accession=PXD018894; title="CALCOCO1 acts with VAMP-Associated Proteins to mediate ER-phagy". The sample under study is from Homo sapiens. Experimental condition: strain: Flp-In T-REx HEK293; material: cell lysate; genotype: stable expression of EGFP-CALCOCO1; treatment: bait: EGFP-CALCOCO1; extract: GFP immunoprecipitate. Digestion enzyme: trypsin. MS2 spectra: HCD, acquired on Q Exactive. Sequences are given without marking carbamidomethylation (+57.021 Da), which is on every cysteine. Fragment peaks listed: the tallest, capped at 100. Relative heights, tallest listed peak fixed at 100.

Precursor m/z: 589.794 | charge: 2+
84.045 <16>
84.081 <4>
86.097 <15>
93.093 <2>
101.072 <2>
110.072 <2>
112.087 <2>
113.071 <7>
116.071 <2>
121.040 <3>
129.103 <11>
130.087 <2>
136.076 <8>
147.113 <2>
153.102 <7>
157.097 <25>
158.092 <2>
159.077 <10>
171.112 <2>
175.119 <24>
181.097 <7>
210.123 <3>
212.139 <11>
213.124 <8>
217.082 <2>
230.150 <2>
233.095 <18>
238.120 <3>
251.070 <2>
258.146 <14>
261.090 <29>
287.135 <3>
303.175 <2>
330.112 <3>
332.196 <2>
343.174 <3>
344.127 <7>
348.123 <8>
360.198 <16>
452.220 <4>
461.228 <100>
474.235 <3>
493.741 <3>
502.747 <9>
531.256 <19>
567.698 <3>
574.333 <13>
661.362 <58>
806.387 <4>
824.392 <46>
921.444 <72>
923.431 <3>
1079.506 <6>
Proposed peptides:
1. VGTPM[+31.9898]SLTGQR 0.90
Formula: C47H83N15O18S
Theoretical neutral mass: 1177.5761 Da
Share of listed intensity explained: 85%
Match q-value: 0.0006
Source protein: Transcription initiation factor TFIID subunit 9 (TAF9, Q16594)
Residues: 176-186
Species: Homo sapiens
Order not fixed by the main ion series: L7-T8
Fragment assignments: 461.228: y(8)²⁺, 921.444: y(8), 661.362: y(6), 824.392: y(7), 261.090: PM[+31.9898] internal, 157.097: b(2), 175.119: y(1), 531.256: y(10)-H2O²⁺, 233.095: PM[+31.9898]-CO internal, 360.198: y(3), 84.045: imm(Q-NH3), 86.097: imm(L/I), 258.146: b(3), 574.333: y(5), 129.103: a(2), 159.077: GT internal, 502.747: y(9)-H2O²⁺, 348.123: PM[+31.9898]S internal, 1079.506: y(10), 452.220: y(8)-H2O²⁺, 806.387: y(7)-H2O, 287.135: TGQ internal, 330.112: PM[+31.9898]S-H2O internal, 343.174: y(3)-NH3, 251.070: M[+31.9898]S internal, 112.087: imm(R-NH3), 303.175: y(2), 158.092: y(1)-NH3, 230.150: a(3), 101.072: imm(Q)